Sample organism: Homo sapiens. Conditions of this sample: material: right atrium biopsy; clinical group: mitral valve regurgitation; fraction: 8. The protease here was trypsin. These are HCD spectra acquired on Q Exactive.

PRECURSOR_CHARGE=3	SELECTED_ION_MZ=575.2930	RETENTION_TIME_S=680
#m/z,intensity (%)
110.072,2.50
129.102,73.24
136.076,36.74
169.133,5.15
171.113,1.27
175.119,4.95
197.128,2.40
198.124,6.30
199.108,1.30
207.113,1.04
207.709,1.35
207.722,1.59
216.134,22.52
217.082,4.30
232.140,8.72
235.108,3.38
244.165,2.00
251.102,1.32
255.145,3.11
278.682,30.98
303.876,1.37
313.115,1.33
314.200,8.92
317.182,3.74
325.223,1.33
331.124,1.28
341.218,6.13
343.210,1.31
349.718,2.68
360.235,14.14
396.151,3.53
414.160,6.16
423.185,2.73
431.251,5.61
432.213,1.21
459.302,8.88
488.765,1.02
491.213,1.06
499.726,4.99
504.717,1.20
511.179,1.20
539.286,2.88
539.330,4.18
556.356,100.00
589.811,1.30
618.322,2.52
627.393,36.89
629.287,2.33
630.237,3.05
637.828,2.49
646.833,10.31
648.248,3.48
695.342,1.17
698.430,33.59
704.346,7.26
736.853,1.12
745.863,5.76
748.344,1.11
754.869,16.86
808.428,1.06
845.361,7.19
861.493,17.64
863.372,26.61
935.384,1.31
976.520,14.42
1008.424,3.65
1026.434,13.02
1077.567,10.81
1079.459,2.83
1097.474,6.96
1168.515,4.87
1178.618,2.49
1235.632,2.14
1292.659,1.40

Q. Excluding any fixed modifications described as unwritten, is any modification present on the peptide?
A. Nope.

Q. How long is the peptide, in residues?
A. Number of residues: 17.

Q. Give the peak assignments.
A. 175.119 is y1, 232.140 is y2, 360.235 is y3, 459.302 is y4, 556.356 is y5, 278.682 is y5^2, 627.393 is y6, 314.200 is y6^2, 698.430 is y7, 349.718 is y7^2, 861.493 is y8, 431.251 is y8^2, 976.520 is y9, 488.765 is y9^2, 1077.567 is y10, 539.286 is y10^2, 1178.618 is y11, 589.811 is y11^2, 1235.632 is y12, 618.322 is y12^2, 1292.659 is y13, 646.833 is y13^2, 704.346 is y14^2, 754.869 is y15^2, 216.134 is b2, 317.182 is b3, 432.213 is b4, 748.344 is b8, 863.372 is b9, 1026.434 is b10, 1097.474 is b11, 1168.515 is b12, 343.210 is y3-17, 539.330 is y5-17, 637.828 is y13-18^2, 695.342 is y14-18^2, 745.863 is y15-18^2, 198.124 is b2-18, 199.108 is b2-17, 629.287 is b7-18, 845.361 is b9-18, 423.185 is b9-18^2, 1008.424 is b10-18, 504.717 is b10-18^2, 1079.459 is b11-18, 169.133 is int PV-28, 197.128 is int PV, 207.113 is int YA-28, 217.082 is int TD, 235.108 is int YA, 325.223 is int PVK, 331.124 is int TDGG, 136.076 is immonium Y

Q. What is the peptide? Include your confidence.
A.
- SKTDGGTTDYAAPVKGR	98%

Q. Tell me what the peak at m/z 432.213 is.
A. Assignment for m/z 432.213: b4, i.e. the first 4 residues (SKTD), charge 1+.